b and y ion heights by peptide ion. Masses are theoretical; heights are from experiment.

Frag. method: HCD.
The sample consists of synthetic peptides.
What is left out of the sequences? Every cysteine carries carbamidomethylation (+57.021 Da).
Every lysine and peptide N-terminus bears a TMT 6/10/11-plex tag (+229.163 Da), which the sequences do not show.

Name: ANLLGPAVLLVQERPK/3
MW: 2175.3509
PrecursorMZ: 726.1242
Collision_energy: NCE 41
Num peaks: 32
237.168 4 y2++
301.207 25 b1+
315.218 9 y3++
376.276 17 y1+
415.250 66 b2+
443.769 4 y5++
473.328 76 y2+
493.303 8 y6++
528.334 76 b3+
606.387 13 y8++
629.430 14 y3+
641.418 71 b4+
655.922 8 y9++
698.440 100 b5+
739.966 32 y11++
758.472 13 y4+
768.477 51 y12++
825.019 24 y13++
866.530 68 b7+
886.531 29 y5+
938.583 11 y15++
965.598 43 b8+
985.599 41 y6+
1078.682 32 b9+
1098.683 45 y7+
1191.766 11 b10+
1211.767 61 y8+
1310.836 17 y9+
1381.873 24 y10+
1478.926 30 y11+
1535.947 78 y12+
1649.031 18 y13+

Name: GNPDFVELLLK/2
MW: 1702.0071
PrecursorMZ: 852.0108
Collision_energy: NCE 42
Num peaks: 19
287.192 45 b1+
376.276 80 y1+
401.235 85 b2+
489.360 48 y2+
498.287 12 b3+
602.444 30 y3+
613.314 100 b4+
715.528 19 y4+
760.383 40 b5+
844.570 17 y5+
859.451 23 b6+
943.639 6 y6+
988.494 45 b7+
1090.707 8 y7+
1101.578 19 b8+
1205.734 1 y8+
1214.662 10 b9+
1302.787 5 y9+
1327.746 3 b10+

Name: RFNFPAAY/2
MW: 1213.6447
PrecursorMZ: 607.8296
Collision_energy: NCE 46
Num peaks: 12
182.081 98 y1+
253.118 15 y2+
386.271 34 b1+
397.729 34 b4++
421.208 5 y4+
446.256 100 b5++
481.774 15 b6++
533.340 20 b2+
647.383 88 b3+
794.451 46 b4+
891.504 12 b5+
962.541 5 b6+